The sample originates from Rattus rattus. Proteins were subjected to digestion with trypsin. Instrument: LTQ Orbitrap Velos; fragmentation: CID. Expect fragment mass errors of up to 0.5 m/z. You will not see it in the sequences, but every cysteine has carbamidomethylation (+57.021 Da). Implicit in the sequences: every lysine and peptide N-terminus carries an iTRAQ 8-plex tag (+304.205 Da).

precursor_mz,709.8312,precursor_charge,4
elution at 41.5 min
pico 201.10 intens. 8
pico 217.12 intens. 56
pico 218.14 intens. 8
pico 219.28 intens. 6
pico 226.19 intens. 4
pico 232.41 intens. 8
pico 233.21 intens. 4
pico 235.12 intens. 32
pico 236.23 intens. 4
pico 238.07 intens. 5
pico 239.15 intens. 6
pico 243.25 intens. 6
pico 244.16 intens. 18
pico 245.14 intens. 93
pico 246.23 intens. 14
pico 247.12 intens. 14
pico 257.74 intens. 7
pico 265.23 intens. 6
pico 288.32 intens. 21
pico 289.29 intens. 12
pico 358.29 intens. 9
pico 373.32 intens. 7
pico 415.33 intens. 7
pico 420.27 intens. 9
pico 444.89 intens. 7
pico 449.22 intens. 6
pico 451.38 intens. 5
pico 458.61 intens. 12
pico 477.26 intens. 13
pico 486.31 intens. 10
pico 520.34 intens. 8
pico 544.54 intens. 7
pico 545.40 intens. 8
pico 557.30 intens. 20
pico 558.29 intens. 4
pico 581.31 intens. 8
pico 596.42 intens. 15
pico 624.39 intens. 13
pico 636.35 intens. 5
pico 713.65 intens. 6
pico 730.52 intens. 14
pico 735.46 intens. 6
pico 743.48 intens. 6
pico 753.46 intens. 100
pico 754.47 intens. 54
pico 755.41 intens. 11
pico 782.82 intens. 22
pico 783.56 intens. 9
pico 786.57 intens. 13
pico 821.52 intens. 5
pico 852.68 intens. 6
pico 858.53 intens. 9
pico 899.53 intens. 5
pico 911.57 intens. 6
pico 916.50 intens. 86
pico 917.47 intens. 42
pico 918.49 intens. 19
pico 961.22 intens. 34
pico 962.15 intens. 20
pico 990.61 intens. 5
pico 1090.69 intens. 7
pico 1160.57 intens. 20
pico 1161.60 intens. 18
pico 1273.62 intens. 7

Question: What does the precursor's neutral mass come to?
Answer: Take the m/z, subtract 1.00728, multiply what remains by 4, and you get 2835.296 Da.

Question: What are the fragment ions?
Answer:
mz,ion
288.32,y2 +LR
557.30,y5 +PGD
743.48,y7 +GE
858.53,y8 +D
782.82,y15^2
961.22,y18^2 +PFI
420.27,b1 +D
477.26,b2 +G
624.39,b3 +M(ox)
753.46,b4 +E
916.50,b5 +Y
1160.57,b7 +PF
1273.62,b8 +I
730.52,b10^2 +GE
735.46,b4-H2O
596.42,a3 or y11^2
558.29,y5+i
754.47,b4+i
917.47,b5+i
1161.60,b7+i

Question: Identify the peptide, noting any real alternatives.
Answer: DGM(ox)EYPFIGEGEPHVDGEPGDLR 0.99

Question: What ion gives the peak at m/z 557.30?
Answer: m/z 557.30 is y5: the last 5 residues (PGDLR), charge 1+.

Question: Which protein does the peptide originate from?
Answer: DnaJ homolog subfamily B member 11 (Dnajb11, Q6TUG0, Rattus norvegicus), residues 218 to 240.

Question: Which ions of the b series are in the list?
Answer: b1, b2, b3, b4, b5, b7, b8 and b10.